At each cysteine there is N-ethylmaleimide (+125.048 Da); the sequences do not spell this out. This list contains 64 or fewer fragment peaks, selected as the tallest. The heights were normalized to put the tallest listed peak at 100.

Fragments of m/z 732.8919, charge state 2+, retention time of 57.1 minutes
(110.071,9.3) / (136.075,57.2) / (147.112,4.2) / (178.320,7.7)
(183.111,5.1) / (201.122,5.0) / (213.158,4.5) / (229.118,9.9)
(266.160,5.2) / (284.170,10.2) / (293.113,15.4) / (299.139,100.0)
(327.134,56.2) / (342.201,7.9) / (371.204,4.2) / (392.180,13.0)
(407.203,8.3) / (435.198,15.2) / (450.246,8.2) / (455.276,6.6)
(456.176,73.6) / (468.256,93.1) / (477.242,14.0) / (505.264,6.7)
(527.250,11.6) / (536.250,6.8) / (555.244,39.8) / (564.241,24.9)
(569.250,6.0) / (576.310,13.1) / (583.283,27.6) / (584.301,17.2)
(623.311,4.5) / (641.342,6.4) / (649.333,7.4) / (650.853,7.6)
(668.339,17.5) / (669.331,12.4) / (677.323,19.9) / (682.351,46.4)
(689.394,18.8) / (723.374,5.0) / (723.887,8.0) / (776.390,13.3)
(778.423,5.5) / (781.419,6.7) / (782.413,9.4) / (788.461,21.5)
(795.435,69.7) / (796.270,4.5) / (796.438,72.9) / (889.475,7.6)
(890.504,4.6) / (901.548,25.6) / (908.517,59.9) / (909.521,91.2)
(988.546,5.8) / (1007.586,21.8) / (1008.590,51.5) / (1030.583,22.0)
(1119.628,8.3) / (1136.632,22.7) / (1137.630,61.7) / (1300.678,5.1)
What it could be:
* (-17.03)-QSVHEIVLVGGSTR - 90%
Mods: cyclisation to pyroglutamate on the N-terminus
Monoisotopic mass: 1463.7732 Da
Mass error: -2.7 ppm
Explained intensity: 17%
Bond coverage: 6 of 13
Neutral mass: 1463.769 Da
Order taken from the database: Q1-H4, G10-R14
Peaks accounted for:
(110.071,9.3) (immonium H) / (136.075,57.2) (?) / (147.112,4.2) (?) / (178.320,7.7) (?)
(183.111,5.1) (?) / (201.122,5.0) (?) / (213.158,4.5) (?) / (229.118,9.9) (?)
(266.160,5.2) (?) / (284.170,10.2) (?) / (293.113,15.4) (?) / (299.139,100.0) (?)
(327.134,56.2) (?) / (342.201,7.9) (?) / (371.204,4.2) (?) / (392.180,13.0) (?)
(407.203,8.3) (a(4)) / (435.198,15.2) (b(4)) / (450.246,8.2) (?) / (455.276,6.6) (?)
(456.176,73.6) (?) / (468.256,93.1) (?) / (477.242,14.0) (y(5)) / (505.264,6.7) (?)
(527.250,11.6) (?) / (536.250,6.8) (a(5)) / (555.244,39.8) (?) / (564.241,24.9) (b(5))
(569.250,6.0) (?) / (576.310,13.1) (y(6)) / (583.283,27.6) (?) / (584.301,17.2) (?)
(623.311,4.5) (?) / (641.342,6.4) (?) / (649.333,7.4) (a(6)) / (650.853,7.6) (?)
(668.339,17.5) (?) / (669.331,12.4) (?) / (677.323,19.9) (b(6)) / (682.351,46.4) (?)
(689.394,18.8) (y(7)) / (723.374,5.0) (?) / (723.887,8.0) (parent-H2O 2+) / (776.390,13.3) (b(7))
(778.423,5.5) (?) / (781.419,6.7) (?) / (782.413,9.4) (?) / (788.461,21.5) (y(8))
(795.435,69.7) (?) / (796.270,4.5) (?) / (796.438,72.9) (?) / (889.475,7.6) (b(8))
(890.504,4.6) (?) / (901.548,25.6) (y(9)) / (908.517,59.9) (?) / (909.521,91.2) (?)
(988.546,5.8) (b(9)) / (1007.586,21.8) (?) / (1008.590,51.5) (?) / (1030.583,22.0) (y(10))
(1119.628,8.3) (?) / (1136.632,22.7) (?) / (1137.630,61.7) (?) / (1300.678,5.1) (?)
Apparently also in the isolation window: YYEVILVDPSHK/2 at m/z 731.88, with y(1) = 147.112 | y(2) = 284.170 | b(2) = 327.134 | y(3) = 371.204 | b(3) = 456.176 | y(4) = 468.256 | b(4) = 555.244 | y(5) = 583.283 | y(6) = 682.351 | y(7) = 795.435 | y(8) = 908.517 | y(9) = 1007.586 | y(10) = 1136.632

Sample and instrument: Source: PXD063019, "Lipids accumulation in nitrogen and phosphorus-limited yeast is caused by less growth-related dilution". Species in the dataset: Yarrowia lipolytica and Rhodotorula toruloides. Conditions of this sample: strain: IFO0880; material: cells; method: label-free data-dependent acquisition, Orbitrap Fusion Lumos. Proteolytic enzyme: trypsin. For these spectra the fragmentation method was HCD.